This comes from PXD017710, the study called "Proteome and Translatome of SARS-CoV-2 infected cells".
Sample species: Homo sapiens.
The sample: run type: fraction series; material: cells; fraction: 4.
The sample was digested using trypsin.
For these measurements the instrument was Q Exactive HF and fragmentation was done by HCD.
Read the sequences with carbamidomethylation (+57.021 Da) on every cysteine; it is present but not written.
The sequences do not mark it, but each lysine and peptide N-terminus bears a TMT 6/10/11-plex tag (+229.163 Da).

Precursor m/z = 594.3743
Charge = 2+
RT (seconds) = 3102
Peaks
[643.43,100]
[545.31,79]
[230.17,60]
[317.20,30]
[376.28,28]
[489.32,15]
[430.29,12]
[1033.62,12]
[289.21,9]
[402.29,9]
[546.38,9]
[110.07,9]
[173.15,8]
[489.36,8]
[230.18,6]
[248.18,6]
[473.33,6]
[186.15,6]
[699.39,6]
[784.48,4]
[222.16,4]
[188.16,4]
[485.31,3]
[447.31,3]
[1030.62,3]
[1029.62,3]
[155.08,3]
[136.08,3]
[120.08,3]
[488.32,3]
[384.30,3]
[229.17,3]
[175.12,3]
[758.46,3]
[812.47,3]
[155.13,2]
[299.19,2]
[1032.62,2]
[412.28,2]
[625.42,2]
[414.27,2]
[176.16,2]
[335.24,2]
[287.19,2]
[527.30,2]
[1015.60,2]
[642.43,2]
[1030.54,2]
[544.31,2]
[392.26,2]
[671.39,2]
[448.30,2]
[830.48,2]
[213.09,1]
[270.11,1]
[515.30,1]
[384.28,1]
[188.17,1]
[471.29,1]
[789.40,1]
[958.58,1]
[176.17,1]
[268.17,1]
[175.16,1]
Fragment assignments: {"376.28": "y1 +K", "489.36": "y2 +L", "546.38": "y3 +G", "643.43": "y4 +P", "758.46": "y5 +D", "317.20": "b1 +S", "430.29": "b2 +I", "545.31": "b3 +D", "699.39": "b5 +PG", "812.47": "b6 +L", "625.42": "y4-H2O", "412.28": "b2-H2O", "527.30": "b3-H2O", "289.21": "a1", "402.29": "a2", "671.39": "a5", "784.48": "a6", "155.08": "int PG", "213.09": "int DP", "268.17": "int PGL", "270.11": "int DPG", "230.17": "tag ion"}
Proposed peptide: SIDPGLK
Match confidence: high, 95%
Mods: only the fixed ones | Theoretical neutral mass: 1186.7327 Da | Precursor error: +1.1 ppm | Cleavages seen: 6 of 6 | Neutral mass: 1186.734 Da | Residues whose order the peaks leave open: none